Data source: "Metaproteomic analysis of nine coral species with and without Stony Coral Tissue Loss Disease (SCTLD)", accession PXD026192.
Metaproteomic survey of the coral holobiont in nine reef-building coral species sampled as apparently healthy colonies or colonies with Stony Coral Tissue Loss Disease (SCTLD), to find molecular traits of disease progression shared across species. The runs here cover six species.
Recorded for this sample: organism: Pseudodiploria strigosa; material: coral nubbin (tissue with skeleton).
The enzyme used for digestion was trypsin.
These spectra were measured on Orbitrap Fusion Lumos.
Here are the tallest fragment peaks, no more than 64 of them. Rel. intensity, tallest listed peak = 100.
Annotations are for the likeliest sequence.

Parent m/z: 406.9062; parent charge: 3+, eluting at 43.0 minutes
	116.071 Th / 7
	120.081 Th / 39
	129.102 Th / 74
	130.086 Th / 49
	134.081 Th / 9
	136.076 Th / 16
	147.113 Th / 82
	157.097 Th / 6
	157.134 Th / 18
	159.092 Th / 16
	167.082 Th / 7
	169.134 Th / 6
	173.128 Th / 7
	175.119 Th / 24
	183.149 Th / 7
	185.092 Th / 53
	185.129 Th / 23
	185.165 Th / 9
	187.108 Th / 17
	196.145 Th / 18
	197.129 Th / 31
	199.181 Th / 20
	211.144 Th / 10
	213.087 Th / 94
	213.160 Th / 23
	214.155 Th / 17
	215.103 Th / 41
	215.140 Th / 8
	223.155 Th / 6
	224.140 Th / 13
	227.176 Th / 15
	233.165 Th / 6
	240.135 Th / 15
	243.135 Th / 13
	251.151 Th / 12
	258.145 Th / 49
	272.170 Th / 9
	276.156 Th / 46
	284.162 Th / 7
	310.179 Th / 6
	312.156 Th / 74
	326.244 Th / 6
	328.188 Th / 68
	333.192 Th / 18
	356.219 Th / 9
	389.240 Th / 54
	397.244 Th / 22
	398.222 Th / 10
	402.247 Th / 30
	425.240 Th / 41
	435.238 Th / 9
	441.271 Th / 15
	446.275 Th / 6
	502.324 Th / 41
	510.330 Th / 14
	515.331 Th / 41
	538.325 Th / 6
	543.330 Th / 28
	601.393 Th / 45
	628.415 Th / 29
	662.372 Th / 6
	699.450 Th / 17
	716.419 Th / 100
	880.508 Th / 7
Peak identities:
- y1 +K, 147.113
- y2 +W, 333.192
- y3 +L, 446.275
- y4 +P, 543.330
- y4^2, 272.170
- y6^2 +IH, 397.244
- y7 +S, 880.508
- y1-H2O, 129.102
- y1-NH3, 130.086
- b2-H2O, 224.140
- a2, 214.155
- imm. W, 159.092
Candidates, best first:
- QLPSIHPLWK	0.99
Mods: none; Calculated monoisotopic mass: 1217.6921 Da; Mass error: +3.8 ppm; Bond coverage: 6 of 9; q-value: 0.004; Observed mass: 1217.697 Da